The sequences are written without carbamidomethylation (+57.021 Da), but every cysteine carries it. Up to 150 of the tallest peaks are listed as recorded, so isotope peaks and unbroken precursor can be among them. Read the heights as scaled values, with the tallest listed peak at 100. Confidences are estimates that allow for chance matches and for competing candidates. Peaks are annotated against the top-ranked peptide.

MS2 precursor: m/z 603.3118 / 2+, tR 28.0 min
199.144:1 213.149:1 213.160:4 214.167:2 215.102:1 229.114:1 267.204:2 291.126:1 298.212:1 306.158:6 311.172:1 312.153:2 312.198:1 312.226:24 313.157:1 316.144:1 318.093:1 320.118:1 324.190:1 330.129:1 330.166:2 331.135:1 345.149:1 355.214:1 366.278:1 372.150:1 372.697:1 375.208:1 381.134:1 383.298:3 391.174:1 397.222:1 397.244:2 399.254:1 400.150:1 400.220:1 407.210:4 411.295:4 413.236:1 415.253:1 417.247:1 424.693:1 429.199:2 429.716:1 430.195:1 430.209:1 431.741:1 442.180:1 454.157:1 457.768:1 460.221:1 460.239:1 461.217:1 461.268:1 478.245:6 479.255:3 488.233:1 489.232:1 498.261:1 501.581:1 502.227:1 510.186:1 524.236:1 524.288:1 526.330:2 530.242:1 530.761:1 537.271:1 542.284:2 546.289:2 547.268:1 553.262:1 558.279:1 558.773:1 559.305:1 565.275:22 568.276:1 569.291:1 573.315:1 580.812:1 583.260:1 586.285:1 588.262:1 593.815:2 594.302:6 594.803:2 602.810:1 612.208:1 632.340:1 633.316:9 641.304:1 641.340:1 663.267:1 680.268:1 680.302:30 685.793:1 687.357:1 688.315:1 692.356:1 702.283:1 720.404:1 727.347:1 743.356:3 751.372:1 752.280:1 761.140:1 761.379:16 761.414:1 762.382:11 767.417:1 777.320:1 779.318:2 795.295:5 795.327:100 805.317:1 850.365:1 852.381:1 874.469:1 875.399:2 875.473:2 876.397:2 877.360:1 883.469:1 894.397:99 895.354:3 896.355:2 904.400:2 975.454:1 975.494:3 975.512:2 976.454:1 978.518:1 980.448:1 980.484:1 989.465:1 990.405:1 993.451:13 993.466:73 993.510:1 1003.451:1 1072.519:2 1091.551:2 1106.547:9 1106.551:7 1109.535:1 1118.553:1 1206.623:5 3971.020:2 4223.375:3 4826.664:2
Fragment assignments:
* 306.16 = y2 +MR
* 407.21 = y3 +T
* 478.25 = y4 +A
* 565.28 = y5 +S
* 680.30 = y6 +D
* 795.33 = y7 +D
* 894.40 = y8 +V
* 993.47 = y9 +V
* 1106.55 = y10 +L
* 213.16 = b2 +VL
* 312.23 = b3 +V
* 411.30 = b4 +V
* 526.33 = b5 +D
* 641.34 = b6 +D
* 460.24 = y4-H2O
* 461.22 = y4-NH3
* 547.27 = y5-H2O
* 663.27 = y6-NH3
* 777.32 = y7-H2O
* 877.36 = y8-NH3
* 975.45 = y9-H2O
* 976.45 = y9-NH3
* 488.23 = y9-H2O^2
* 383.30 = a4
* 594.30 = p-H2O^2
* 199.14 = internal-VV
* 215.10 = internal-VD
* 318.09 = internal-DDS
* 330.13 = internal-VDD
* 429.20 = internal-VVDD
* 594.80 = p-H2O^2 13C
Putative IDs: {"VLVVDDSATMR": 0.99}
Error: -2.6 ppm
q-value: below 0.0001
From protein: Protein-glutamate methylesterase/protein-glutamine glutaminase 1 (cheB1, O87717)
Taxon: Caulobacter vibrioides
Further peaks fit a co-eluting peptide: LDTLQSEIER, charge 2, m/z 602.31; its peaks: b3 330.17, y3 417.25, y4 546.29, y5 633.32, y6 761.38, y8 975.51

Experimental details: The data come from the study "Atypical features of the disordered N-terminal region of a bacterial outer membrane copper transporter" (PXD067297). The analysed material came from Caulobacter vibrioides NA1000. Conditions of this sample: strain: NA1000; medium: PYE. Protease: trypsin. Instrument: timsTOF Pro.